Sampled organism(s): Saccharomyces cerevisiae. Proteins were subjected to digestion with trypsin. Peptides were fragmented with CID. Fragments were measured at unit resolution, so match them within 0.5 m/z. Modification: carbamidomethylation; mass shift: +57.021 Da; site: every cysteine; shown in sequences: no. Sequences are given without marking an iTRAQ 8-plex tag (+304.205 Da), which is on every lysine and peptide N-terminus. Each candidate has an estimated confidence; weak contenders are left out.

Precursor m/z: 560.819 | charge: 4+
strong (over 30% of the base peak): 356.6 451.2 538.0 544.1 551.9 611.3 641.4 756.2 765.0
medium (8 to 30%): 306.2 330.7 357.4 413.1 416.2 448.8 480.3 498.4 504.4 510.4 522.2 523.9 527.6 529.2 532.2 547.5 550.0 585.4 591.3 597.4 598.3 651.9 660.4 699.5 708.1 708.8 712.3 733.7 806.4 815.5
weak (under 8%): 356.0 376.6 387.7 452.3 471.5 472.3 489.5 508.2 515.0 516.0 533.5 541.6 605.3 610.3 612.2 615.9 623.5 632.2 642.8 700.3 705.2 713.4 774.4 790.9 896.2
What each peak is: 451.2 -> y1 +K, 611.3 -> y2 +C, 306.2 -> y2^2, 712.3 -> y3 +T, 356.6 -> y3^2, 498.4 -> y6^2 +GLI, 641.4 -> y9^2 +SAQ, 733.7 -> y11^2 +GQ, 790.9 -> y12^2 +N, 660.4 -> b3 +ELL, 774.4 -> b4 +N, 523.9 -> b7^2 +GQS, 623.5 -> b9^2 +AQ, 651.9 -> b10^2 +G, 765.0 -> b12^2 +LI, 815.5 -> b13^2 +T, 529.2 -> b2-H2O, 699.5 -> b11-H2O^2, 452.3 -> y1 13C, 612.2 -> y2 13C, 713.4 -> y3 13C
Top candidate: ELLNGQSAQGLITCK
Posterior probability: 0.99
Competing matches: none
PTMs: only the fixed ones | Calculated monoisotopic mass: 2239.2456 Da | Bonds covered: 9 of 14 | Precursor neutral mass: 2239.247 Da